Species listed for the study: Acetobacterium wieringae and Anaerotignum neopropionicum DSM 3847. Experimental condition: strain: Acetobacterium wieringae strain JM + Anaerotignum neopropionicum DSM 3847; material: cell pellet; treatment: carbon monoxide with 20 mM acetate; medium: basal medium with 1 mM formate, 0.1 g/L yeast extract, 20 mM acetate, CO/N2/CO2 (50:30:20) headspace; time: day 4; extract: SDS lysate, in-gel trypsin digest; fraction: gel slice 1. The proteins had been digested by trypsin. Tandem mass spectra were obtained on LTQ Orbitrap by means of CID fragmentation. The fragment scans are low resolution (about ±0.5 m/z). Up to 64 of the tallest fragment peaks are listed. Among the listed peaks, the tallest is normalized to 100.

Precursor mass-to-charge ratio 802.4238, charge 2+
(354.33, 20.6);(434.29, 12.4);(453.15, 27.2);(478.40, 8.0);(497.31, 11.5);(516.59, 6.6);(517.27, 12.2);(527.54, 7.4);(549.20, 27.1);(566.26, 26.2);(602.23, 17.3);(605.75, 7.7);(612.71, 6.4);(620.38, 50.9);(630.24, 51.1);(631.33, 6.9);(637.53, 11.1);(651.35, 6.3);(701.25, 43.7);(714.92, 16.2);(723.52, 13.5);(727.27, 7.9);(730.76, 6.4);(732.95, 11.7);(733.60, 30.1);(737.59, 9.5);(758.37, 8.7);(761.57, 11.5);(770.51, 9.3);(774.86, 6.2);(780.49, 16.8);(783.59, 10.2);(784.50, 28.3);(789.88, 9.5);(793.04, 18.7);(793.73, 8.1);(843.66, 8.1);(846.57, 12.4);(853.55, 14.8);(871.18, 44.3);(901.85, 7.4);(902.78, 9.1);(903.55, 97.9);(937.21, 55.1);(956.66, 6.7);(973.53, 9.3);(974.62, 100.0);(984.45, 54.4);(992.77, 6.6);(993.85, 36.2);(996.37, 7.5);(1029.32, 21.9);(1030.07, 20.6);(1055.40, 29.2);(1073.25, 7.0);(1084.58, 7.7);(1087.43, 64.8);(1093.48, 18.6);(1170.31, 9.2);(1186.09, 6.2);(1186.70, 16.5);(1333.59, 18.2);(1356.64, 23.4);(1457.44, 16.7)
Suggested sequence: AGAAM(+15.99)VIAGLIADGETK, probability 0.99
Chemical formula: C68H118N18O24S | Intensity explained: 56% | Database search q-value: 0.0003
Ion assignments:
y_4	434.29
y_5	549.20
y_6	620.38
y_7	733.60
y_8	846.57
y_9	903.55
y_10	974.62
y_11	1087.43
y_12	1186.70
y_13	1333.59
b_6	517.27
b_7	630.24
b_8	701.25
b_9	758.37
b_10	871.18
b_11	984.45
b_12	1055.40
b_13	1170.31
b_15	1356.64
a_7 or y_6-H2O	602.23
b_7 isotope	631.33